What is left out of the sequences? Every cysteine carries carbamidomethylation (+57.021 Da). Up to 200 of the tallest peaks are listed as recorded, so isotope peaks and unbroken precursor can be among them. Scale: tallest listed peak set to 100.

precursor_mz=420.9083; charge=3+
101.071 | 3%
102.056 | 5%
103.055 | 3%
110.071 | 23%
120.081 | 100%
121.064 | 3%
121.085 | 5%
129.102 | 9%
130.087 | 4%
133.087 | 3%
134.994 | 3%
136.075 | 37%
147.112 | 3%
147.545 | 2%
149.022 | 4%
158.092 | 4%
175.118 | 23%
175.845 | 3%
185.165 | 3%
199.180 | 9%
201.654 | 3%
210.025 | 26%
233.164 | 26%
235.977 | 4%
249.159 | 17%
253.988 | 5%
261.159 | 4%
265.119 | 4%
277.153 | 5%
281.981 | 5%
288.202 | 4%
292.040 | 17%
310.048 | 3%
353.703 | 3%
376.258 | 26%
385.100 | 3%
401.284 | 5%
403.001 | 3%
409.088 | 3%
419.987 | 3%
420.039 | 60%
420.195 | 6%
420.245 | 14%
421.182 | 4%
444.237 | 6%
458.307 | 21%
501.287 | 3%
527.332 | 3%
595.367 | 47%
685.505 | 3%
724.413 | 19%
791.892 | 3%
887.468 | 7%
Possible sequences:
1. FILYEHGLLR, very strong
Modifications: none; Precursor error: +0.3 ppm; Bonds covered: 8 of 9; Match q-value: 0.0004; Protein: Myosin phosphatase Rho-interacting protein (Mprip, Q9ERE6); Residues: 74-83; Observed mass: 1259.703 Da
Fragment assignments:
* 120.08 = F immonium
* 595.37 = y(5)+
* 136.08 = Y immonium
* 233.16 = a(2)+
* 175.12 = y(1)+
* 110.07 = H immonium
* 458.31 = y(4)+
* 724.41 = y(6)+
* 249.16 = int. LY-CO
* 887.47 = y(7)+
* 444.24 = y(7)++
* 277.15 = int. LY
* 401.28 = y(3)+
* 102.06 = E immonium
* 121.09 = F immonium M+1
* 261.16 = b(2)+
* 158.09 = y(1)-NH3+
* 288.20 = y(2)+
* 353.70 = y(6)-H2O++

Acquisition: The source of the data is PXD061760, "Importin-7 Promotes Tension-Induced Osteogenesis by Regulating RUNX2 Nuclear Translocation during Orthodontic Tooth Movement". In terms of species, the sample is from Rattus norvegicus. The sample: material: bone marrow mesenchymal stem cells (lysate); pull-down: anti-IPO7 antibody; extract: immunoprecipitate. Protein cleavage by trypsin. Instrument used: Q Exactive. Fragment m/z values are singly charged equivalents where a charge could be assigned, and as recorded otherwise.